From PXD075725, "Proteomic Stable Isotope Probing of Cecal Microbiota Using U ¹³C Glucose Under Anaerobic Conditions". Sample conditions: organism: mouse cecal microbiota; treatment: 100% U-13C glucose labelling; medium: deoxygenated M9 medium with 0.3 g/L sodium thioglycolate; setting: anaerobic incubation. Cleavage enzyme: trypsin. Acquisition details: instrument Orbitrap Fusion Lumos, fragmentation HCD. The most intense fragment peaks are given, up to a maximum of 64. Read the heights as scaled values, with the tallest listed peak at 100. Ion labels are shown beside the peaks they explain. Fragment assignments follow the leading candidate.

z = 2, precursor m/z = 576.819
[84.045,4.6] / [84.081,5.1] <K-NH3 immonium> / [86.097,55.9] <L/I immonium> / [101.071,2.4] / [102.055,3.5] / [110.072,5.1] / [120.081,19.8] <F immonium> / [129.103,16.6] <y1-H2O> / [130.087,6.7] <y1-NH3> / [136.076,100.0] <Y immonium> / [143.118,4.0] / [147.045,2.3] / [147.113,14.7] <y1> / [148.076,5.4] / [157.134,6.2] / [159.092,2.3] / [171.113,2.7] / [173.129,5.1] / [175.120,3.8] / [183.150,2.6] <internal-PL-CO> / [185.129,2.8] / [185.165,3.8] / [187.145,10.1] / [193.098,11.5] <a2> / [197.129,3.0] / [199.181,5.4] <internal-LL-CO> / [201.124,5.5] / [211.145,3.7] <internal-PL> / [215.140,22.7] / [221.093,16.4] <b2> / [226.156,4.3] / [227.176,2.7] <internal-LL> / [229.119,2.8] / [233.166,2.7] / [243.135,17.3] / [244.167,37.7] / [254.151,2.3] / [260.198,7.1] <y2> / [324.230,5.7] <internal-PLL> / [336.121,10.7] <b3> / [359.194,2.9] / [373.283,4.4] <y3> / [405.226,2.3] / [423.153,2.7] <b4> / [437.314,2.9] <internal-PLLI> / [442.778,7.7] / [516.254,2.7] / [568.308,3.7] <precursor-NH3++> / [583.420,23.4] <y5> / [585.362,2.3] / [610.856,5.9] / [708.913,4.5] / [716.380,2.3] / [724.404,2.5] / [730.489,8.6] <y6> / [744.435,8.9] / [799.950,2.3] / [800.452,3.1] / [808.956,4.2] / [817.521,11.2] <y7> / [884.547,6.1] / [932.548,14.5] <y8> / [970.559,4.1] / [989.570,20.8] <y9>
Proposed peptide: YGDSFPLLIK, very strong, 99%
PTMs: none; Chemical formula: C56H85N11O15; Intensity explained: 63%; Precursor neutral mass: 1151.623 Da